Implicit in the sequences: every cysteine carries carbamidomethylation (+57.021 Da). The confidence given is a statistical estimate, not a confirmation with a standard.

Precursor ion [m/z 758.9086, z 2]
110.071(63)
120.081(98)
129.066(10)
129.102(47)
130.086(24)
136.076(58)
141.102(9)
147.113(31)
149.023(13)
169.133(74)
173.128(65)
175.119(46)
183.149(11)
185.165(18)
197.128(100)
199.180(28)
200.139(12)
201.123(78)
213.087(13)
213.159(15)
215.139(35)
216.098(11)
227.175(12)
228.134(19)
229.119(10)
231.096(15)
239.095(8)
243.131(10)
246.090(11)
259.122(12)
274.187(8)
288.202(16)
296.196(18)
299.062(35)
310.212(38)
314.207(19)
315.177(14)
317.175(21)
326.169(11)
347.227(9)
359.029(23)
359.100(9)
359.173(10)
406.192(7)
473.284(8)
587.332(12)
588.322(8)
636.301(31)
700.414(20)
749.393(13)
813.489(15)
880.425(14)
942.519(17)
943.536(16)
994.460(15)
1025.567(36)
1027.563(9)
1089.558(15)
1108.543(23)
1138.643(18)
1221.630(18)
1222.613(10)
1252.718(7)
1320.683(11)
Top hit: VPVLLN[Deamidated]MICESLK, probability 75%
Precursor neutral mass: 1515.803 Da
Assignments:
129.102  y1-18
130.086  y1-17
147.113  y1
169.133  a2
197.128  b2
296.196  b3
310.212  int. PVL
347.227  y3
636.301  y5
749.393  y6
880.425  y7
1108.543  y9
1221.630  y10
1320.683  y11

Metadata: Organism: Schistosoma mansoni. Experimental condition: material: male head; time: adult, 45 days after mouse infection; sex: male. The protease used was trypsin.